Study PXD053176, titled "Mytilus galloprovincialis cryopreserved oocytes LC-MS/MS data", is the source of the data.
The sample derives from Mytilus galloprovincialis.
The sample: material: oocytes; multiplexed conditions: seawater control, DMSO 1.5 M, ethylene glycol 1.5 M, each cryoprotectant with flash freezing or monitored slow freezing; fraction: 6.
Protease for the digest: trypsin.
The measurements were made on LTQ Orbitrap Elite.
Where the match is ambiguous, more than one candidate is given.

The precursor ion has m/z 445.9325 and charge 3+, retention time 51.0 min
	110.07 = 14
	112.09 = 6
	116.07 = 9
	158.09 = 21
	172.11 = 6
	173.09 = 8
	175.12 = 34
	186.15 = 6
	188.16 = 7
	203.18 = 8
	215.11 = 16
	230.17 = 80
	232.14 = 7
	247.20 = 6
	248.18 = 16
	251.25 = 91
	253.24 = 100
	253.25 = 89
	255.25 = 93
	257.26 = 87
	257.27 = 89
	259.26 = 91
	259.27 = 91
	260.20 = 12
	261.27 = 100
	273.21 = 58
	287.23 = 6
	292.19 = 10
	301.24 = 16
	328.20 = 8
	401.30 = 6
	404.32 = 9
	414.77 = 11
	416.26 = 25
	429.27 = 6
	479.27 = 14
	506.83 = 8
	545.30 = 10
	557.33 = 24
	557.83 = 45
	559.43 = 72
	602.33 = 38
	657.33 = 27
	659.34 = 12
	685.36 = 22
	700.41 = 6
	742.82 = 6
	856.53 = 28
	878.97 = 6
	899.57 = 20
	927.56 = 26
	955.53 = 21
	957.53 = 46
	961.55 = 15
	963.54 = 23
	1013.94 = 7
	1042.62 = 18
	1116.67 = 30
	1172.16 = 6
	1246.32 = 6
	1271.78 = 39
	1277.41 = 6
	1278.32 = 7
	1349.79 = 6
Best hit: [+229.1629]-K[+229.1629]M[+15.9949]GEALGR
Confidence: 90%
Alternatives: nothing close
Formula: C51[13C]8H104N14[15N]2O16S
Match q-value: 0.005
Organism: Mytilus galloprovincialis
Precursor neutral mass: 1334.776 Da
Order not fixed by the main ion series: K1-M2, A5-L6
Fragment ions: 112.09 [immonium R-NH3], 158.09 [y1-NH3], 175.12 [y1], 215.11 [y2-NH3], 230.17 [intact tag], 232.14 [y2], 328.20 [y3-NH3], 416.26 [y4], 545.30 [y5], 559.43 [a1], 602.33 [y6], 685.36 [y7-CH4SO], 856.53 [b4-CH4SO], 927.56 [b5-CH4SO]